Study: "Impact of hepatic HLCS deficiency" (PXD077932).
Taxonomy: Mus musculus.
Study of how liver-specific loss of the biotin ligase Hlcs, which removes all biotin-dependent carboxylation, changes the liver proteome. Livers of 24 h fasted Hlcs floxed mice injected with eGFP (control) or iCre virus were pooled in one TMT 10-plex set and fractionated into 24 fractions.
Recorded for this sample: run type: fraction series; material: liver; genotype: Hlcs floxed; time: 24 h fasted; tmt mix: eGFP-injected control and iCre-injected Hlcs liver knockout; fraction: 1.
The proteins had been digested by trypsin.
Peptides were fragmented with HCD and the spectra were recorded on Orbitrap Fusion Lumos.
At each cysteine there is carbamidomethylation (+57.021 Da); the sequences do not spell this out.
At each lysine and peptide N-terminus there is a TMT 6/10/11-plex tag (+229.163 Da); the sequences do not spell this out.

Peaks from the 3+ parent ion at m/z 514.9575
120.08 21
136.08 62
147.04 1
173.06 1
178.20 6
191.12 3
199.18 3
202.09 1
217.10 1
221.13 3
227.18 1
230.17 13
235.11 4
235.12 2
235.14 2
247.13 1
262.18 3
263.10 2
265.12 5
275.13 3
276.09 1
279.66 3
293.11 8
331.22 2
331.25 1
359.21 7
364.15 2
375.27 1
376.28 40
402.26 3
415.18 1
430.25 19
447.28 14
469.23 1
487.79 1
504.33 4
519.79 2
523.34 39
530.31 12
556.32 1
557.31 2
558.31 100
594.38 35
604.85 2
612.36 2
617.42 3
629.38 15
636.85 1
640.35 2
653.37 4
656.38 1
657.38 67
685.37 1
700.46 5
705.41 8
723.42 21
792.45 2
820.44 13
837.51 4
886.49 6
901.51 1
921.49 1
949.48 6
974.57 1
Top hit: EAQVYEAFK
P(correct): 0.99
Modifications: only the fixed ones; Formula: C66[13C]8H113N13[15N]2O20; Measured neutral mass: 1541.851 Da
Annotated peaks: 120.08 F immonium, 136.08 Y immonium, 230.17 tag ion, 262.18 y2(2+), 265.12 YE-CO internal, 293.11 YE internal, 331.22 a1, 359.21 b1, 364.15 YEA internal, 376.28 y1, 402.26 a2, 430.25 b2, 523.34 y2, 530.31 a3, 557.31 y7(2+), 558.31 b3, 594.38 y3, 629.38 a4, 640.35 b4-NH3, 657.38 b4, 705.41 y4-H2O, 723.42 y4, 792.45 a5, 820.44 b5, 886.49 y5, 921.49 a6, 949.48 b6